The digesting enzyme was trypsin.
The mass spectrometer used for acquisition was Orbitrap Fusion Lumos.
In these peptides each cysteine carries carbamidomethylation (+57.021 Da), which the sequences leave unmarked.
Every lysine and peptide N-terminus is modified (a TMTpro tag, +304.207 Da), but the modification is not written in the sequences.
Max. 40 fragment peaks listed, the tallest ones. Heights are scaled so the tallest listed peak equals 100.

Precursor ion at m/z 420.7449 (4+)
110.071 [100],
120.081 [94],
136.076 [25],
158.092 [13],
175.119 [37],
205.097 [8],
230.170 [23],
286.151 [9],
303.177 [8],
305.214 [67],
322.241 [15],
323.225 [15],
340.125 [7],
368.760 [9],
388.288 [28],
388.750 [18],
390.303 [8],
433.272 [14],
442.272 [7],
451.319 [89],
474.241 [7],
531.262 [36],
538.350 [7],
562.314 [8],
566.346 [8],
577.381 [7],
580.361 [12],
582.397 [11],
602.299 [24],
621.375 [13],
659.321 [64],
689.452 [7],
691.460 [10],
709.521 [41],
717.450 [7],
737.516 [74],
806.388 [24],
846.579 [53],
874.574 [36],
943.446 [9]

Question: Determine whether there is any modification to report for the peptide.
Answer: The answer is no.

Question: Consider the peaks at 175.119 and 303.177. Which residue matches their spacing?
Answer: The gap is 128.058, which matches glutamine (Q), residue mass 128.059.

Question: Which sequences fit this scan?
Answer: KHFGAGGNQR
Probability: 0.99

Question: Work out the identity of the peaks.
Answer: 110.071 -> imm H; 120.081 -> imm F; 158.092 -> y1-NH3; 175.119 -> y1; 205.097 -> internal FG; 286.151 -> y2-NH3; 303.177 -> y2; 305.214 -> tag ion; 474.241 -> y4; 531.262 -> y5; 566.346 -> b5-H2O++; 602.299 -> y6; 659.321 -> y7; 709.521 -> a1; 737.516 -> b1; 806.388 -> y8; 846.579 -> a2; 874.574 -> b2; 943.446 -> y9

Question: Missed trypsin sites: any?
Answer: 1 (after K1).

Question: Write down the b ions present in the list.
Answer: b1 and b2.